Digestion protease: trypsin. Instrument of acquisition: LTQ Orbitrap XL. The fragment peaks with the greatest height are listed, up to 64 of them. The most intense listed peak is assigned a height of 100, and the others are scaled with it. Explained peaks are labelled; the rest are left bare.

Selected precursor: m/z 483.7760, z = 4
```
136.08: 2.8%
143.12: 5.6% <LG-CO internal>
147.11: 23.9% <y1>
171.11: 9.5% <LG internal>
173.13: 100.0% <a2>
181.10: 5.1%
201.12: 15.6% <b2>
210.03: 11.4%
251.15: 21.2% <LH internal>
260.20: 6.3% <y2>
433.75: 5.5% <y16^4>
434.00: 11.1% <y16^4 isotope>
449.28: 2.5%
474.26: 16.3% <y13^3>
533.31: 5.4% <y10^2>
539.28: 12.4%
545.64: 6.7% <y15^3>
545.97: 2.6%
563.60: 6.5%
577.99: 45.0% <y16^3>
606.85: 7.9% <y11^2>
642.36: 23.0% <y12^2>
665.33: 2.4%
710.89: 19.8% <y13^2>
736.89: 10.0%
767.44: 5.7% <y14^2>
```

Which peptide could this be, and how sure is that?
- SLPTLHAFHRPLGSTGLK (0.99)